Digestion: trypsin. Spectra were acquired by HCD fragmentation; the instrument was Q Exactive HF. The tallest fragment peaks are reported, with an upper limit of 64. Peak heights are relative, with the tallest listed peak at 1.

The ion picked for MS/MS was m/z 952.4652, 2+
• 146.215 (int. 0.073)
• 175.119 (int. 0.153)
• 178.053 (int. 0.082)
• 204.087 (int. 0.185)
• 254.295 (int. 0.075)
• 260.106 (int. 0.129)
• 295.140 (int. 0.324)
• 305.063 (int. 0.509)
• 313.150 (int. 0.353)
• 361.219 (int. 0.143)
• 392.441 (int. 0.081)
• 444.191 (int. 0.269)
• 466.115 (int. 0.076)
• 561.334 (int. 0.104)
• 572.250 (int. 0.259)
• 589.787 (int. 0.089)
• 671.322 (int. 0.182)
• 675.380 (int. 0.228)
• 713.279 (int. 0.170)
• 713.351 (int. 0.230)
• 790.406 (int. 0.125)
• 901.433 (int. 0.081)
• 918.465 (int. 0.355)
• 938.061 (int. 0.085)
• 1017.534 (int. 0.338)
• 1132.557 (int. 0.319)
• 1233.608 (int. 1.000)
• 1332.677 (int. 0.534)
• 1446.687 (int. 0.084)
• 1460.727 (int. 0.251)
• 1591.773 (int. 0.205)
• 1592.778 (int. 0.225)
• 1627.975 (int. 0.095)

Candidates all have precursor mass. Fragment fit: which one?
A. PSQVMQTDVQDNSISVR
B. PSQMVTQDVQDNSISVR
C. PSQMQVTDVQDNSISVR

C, PSQMQVTDVQDNSISVR. How many b and y ions does each candidate match? 12 for A, 12 for B and 16 for C.

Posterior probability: 0.99
Explained peaks: 175.119 (y(1)), 260.106 (int QM), 295.140 (b(3)-H2O), 313.150 (b(3)), 361.219 (y(3)), 444.191 (b(4)), 561.334 (y(5)), 572.250 (b(5)), 671.322 (b(6)), 675.380 (y(6)), 790.406 (y(7)), 901.433 (y(8)-NH3), 918.465 (y(8)), 1017.534 (y(9)), 1132.557 (y(10)), 1233.608 (y(11)), 1332.677 (y(12)), 1460.727 (y(13)), 1591.773 (y(14)), 1592.778 (y(14) M+1)